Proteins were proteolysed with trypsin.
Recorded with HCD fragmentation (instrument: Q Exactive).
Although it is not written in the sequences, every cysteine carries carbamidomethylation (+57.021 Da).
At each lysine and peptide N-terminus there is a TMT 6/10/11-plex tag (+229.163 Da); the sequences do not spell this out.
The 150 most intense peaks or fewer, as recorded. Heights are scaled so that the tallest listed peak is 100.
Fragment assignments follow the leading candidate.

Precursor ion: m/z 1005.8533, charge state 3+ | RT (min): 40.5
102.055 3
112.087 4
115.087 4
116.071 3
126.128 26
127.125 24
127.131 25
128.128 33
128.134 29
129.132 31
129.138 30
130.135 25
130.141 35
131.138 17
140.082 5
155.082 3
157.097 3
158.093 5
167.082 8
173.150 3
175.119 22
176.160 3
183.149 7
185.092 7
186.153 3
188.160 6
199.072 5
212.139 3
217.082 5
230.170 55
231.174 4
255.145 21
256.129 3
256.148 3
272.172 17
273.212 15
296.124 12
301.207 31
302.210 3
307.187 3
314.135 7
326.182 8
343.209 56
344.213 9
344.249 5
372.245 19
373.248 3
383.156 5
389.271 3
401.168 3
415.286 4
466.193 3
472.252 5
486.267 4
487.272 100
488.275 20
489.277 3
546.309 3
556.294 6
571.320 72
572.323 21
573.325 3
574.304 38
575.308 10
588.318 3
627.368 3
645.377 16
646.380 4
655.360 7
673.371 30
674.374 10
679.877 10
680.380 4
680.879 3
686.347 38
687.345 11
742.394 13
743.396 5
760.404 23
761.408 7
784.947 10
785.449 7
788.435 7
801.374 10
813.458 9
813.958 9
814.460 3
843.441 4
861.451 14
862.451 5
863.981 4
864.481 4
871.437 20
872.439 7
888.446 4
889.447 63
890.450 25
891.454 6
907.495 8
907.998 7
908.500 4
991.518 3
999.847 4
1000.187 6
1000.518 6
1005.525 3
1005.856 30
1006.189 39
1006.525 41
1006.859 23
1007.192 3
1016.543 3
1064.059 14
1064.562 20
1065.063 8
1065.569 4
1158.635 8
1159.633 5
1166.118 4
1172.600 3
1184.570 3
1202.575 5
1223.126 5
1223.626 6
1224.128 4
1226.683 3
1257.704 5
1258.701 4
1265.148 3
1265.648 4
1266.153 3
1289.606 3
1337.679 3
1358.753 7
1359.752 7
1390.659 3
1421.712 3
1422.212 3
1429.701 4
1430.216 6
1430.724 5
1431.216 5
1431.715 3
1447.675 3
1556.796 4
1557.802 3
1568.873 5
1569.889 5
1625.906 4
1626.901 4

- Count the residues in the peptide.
  25 residues in total.

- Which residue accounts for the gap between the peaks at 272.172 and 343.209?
  Spacing 71.037 -> alanine (A), residue mass 71.037.

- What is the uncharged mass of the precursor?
  The value is 3014.538 Da, the product of (m/z − 1.00728) and 3.

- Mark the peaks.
  175.119: y1+ +R | 272.172: y2+ +P | 343.209: y3+ +A | 472.252: y4+ +E | 571.320: y5+ +V | 686.347: y6+ +D | 801.374: y7+ +D | 1158.635: y8+ +K | 1257.704: y9+ +V | 1358.753: y10+ +T | 679.877: y10++ | 1568.873: y12+ +PI | 784.947: y12++ | 1625.906: y13+ +G | 813.458: y13++ | 863.981: y14++ +T | 907.495: y15++ +S | 1064.059: y18++ +PSE | 1265.148: y22++ | 301.207: b1+ +A | 372.245: b2+ +A | 487.272: b3+ +D | 574.304: b4+ +S | 673.371: b5+ +V | 760.404: b6+ +S | 889.447: b7+ +E | 1202.575: b10+ +PSE | 1289.606: b11+ +S | 1390.659: b12+ +T | 1447.675: b13+ +G | 1223.126: b20++ | 158.093: y1-NH3+ | 255.145: y2-NH3+ | 326.182: y3-NH3+ | 556.294: b4-H2O+ | 655.360: b5-H2O+ | 742.394: b6-H2O+ | 871.437: b7-H2O+ | 1184.570: b10-H2O+ | 273.212: a1+ | 344.249: a2+ | 546.309: a4+ | 645.377: a5+ | 861.451: a7+ | 999.847: parent-H2O+++ | 1005.856: parent+++ | 155.082: int(GP) | 157.097: int(PS-CO) | 167.082: int(PS-H2O) | 185.092: int(PS) | 199.072: int(SE-H2O) | 217.082: int(SE) | 256.129: int(TGP) | 296.124: int(SEP-H2O) | 314.135: int(SEP) | 401.168: int(SEPS) | 588.318: int(KDD) | 102.055: imm E | 112.087: imm R-NH3 | 230.170: whole tag | 126.128: reporter ion | 127.125: reporter ion | 127.131: reporter ion | 128.128: reporter ion | 128.134: reporter ion | 129.132: reporter ion | 129.138: reporter ion | 130.135: reporter ion | 130.141: reporter ion | 131.138: reporter ion | 231.174: whole tag M+1 | 256.148: y2-NH3+ M+1 | 302.210: b1+ M+1 | 344.213: y3+ M+1 | 373.248: b2+ M+1 | 488.275: b3+ M+1 | 489.277: b3+ M+2 | 572.323: y5+ M+1 | 573.325: y5+ M+2 | 575.308: b4+ M+1 | 646.380: a5+ M+1 | 674.374: b5+ M+1 | 680.380: y10++ M+1 | 680.879: y10++ M+2 | 687.345: y6+ M+1 | 743.396: b6-H2O+ M+1 | 761.408: b6+ M+1 | 785.449: y12++ M+1 | 813.958: y13++ M+1 | 814.460: y13++ M+2 | 862.451: a7+ M+1 | 864.481: y14++ M+1 | 872.439: b7-H2O+ M+1 | 890.450: b7+ M+1 | 891.454: b7+ M+2 | 907.998: y15++ M+1 | 908.500: y15++ M+2 | 1000.187: parent-H2O+++ M+1 | 1000.518: parent-H2O+++ M+2 | 1006.189: parent+++ M+1 | 1006.525: parent+++ M+2 | 1006.859: parent+++ M+3 | 1064.562: y18++ M+1 | 1065.063: y18++ M+2 | 1065.569: y18++ M+3 | 1159.633: y8+ M+1 | 1223.626: b20++ M+1 | 1224.128: b20++ M+2 | 1258.701: y9+ M+1 | 1265.648: y22++ M+1 | 1266.153: y22++ M+2 | 1359.752: y10+ M+1 | 1569.889: y12+ M+1 | 1626.901: y13+ M+1

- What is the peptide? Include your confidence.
  AADSVSEPSESTGPITVKDDVEAPR (confidence 99%)

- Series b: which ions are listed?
  b1, b2, b3, b4, b5, b6, b7, b10, b11, b12, b13 and b20.

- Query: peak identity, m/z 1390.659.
  m/z: 1390.659 | Ion: b12+ | Description: the first 12 residues (AADSVSEPSEST), charge 1+

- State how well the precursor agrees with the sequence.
  With a calculated m/z of 1005.8556, the error comes to -2.3 ppm.

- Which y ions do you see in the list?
  y1, y2, y3, y4, y5, y6, y7, y8, y9, y10, y12, y13, y14, y15, y18 and y22.